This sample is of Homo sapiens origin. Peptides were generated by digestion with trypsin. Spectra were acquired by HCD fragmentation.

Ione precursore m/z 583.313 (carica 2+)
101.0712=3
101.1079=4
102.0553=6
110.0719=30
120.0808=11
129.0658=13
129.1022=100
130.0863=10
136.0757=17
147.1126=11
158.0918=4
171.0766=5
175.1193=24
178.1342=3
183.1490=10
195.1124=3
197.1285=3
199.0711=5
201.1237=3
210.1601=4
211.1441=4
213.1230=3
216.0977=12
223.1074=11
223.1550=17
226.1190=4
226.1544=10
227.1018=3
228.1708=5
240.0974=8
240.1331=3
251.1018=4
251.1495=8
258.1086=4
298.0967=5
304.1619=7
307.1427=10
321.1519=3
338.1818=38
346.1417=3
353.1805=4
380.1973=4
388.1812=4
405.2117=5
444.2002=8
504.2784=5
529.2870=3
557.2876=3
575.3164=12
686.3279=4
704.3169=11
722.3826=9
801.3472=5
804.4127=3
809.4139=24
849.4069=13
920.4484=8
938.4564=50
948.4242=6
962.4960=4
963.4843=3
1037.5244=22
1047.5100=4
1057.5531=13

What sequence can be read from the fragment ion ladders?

The neutral mass calculated from the precursor m/z 583.313 and charge 2+ is 1164.611 Da.

y series read C-terminus first; origin at water plus a proton (19.018):
y1 175.1193: +156.1015 = R
y2 304.1619: +129.0426 = E
y3 405.2117: +101.0498 = T
y4 504.2784: +99.0667 = V
y5 575.3164: +71.0380 = A
y6 722.3826: +147.0662 = F
y7 809.4139: +87.0313 = S
y8 938.4564: +129.0425 = E
y9 1037.5244: +99.0680 = V
Step from the last y ion to MH+: 128.09 = K

The spectrum is assigned to KVESFAVTER, calculated mass 1164.614 Da.

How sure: 99%
Labelled peaks:
938.4564	y8
175.1193	y1
809.4139	y7
1037.5244	y9
575.3164	y5
120.0808	imm. F
722.3826	y6
920.4484	y8-H2O
304.1619	y2
102.0553	imm. E
504.2784	y4
228.1708	b2
405.2117	y3
158.0918	y1-NH3
210.1601	b2-H2O
211.1441	b2-NH3
353.1805	y6-NH3 2+
101.1079	a1
388.1812	y3-NH3